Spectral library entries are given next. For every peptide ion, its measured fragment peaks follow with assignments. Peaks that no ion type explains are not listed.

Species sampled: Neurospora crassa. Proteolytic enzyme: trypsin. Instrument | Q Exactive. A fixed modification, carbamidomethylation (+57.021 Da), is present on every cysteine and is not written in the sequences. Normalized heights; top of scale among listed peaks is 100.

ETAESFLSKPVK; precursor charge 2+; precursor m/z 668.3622
1105.625 / 18 y10
1034.585 / 23 y9
905.545 / 55 y8
818.513 / 28 y7
671.444 / 40 y6
558.360 / 43 y5
508.790 / 9 y9-H2O++
500.201 / 10 b5-H2O
471.329 / 22 y4
435.220 / 10 int. SFLS
413.166 / 20 b4-H2O
348.192 / 17 int. SFL
343.234 / 100 y3
325.224 / 12 y3-H2O
302.136 / 13 b3
288.120 / 13 int. AES
284.123 / 33 b3-H2O
270.108 / 13 int. AES-H2O
261.158 / 20 int. FL
246.181 / 12 y2
235.108 / 20 int. SF
233.164 / 13 int. FL-CO
231.097 / 21 b2
216.134 / 44 int. SK
213.087 / 54 b2-H2O
207.112 / 13 int. SF-CO
203.102 / 29 a2
201.123 / 10 int. LS
201.087 / 50 int. AE
197.129 / 26 int. PV
173.092 / 25 int. TA
169.134 / 21 int. PV-CO
147.113 / 53 y1
145.097 / 15 int. TA-CO
130.086 / 27 y1-NH3
129.102 / 82 y1-H2O
120.081 / 24 immonium F
102.055 / 35 a1
Confidence in the match: firm

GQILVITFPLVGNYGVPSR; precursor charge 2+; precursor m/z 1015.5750
1618.886 / 8 y15
1519.825 / 20 y14
1406.741 / 31 y13
1305.692 / 23 y12
1158.625 / 100 y11
1141.604 / 4 y11-NH3
948.493 / 7 y9
849.420 / 20 y8
792.401 / 4 y7
678.354 / 5 y6
515.295 / 8 y5
511.324 / 17 b5
494.298 / 8 b5-NH3
483.328 / 8 a5
412.255 / 28 b4
395.229 / 4 b4-NH3
384.260 / 10 a4
367.234 / 10 int. PLVG
359.203 / 36 y3
342.176 / 9 y3-NH3
326.244 / 14 int. ILV
310.212 / 4 int. PLV
299.171 / 80 b3
271.175 / 5 a3
254.149 / 8 int. GVP
242.149 / 4 int. QI
227.175 / 20 int. IL
213.160 / 25 int. LV
211.144 / 4 int. PL
199.180 / 7 int. IL-CO
197.129 / 6 int. VP
186.087 / 82 b2
185.165 / 14 int. LV-CO
175.119 / 11 y1
169.134 / 4 int. VP-CO
169.061 / 12 b2-NH3
120.081 / 6 immonium F
101.071 / 8 immonium Q
Confidence in the match: firm

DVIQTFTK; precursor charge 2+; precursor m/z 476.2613
737.421 / 12 y6
624.333 / 8 y5
607.312 / 11 y5-NH3
606.326 / 7 y5-H2O
496.277 / 14 y4
478.263 / 2 y4-H2O
395.230 / 9 y3
350.170 / 2 int. TFT
343.199 / 6 int. IQT
332.161 / 1 int. TFT-H2O
325.188 / 5 int. IQT-H2O
249.124 / 5 int. TF
248.161 / 15 y2
242.150 / 12 int. IQ
231.113 / 1 int. TF-H2O
230.150 / 5 y2-H2O
230.114 / 4 int. QT
221.129 / 5 int. TF-CO
215.103 / 18 b2
212.103 / 4 int. QT-H2O
187.108 / 100 a2
147.113 / 12 y1
130.087 / 7 y1-NH3
129.103 / 17 y1-H2O
120.081 / 16 immonium F
101.071 / 3 immonium Q
Confidence in the match: firm

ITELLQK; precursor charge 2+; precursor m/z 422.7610
731.430 / 45 y6
630.377 / 31 y5
501.341 / 33 y4
388.254 / 36 y3
355.234 / 8 int. LLQ
344.181 / 75 b3
275.172 / 44 y2
258.144 / 73 y2-NH3
257.161 / 45 y2-H2O
215.139 / 42 b2
197.128 / 39 b2-H2O
187.144 / 62 a2
147.113 / 67 y1
130.086 / 57 y1-NH3
129.102 / 100 y1-H2O
101.071 / 32 immonium Q
Confidence in the match: firm

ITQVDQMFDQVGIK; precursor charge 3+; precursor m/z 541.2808
806.441 / 21 y7
659.372 / 24 y6
544.347 / 8 y5
527.322 / 7 y5-NH3
442.267 / 6 b4
416.287 / 9 y4
343.198 / 7 b3
343.161 / 11 int. QVD
325.188 / 14 b3-H2O
317.218 / 19 y3
260.197 / 7 y2
215.139 / 7 b2
197.129 / 10 b2-H2O
187.144 / 8 a2
147.113 / 22 y1
130.086 / 15 y1-NH3
129.102 / 26 y1-H2O
120.081 / 100 immonium F
104.053 / 28 immonium M
101.071 / 24 immonium Q
Confidence in the match: firm

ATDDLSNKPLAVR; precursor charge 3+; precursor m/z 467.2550
884.531 / 25 y8
797.502 / 14 y7
683.455 / 12 y6
555.361 / 100 y5
499.310 / 8 y9++
458.307 / 8 y4
345.224 / 11 y3
332.111 / 13 int. TDD
175.119 / 57 y1
173.092 / 14 b2
158.092 / 10 y1-NH3
155.081 / 10 b2-H2O
145.097 / 28 a2
Confidence in the match: firm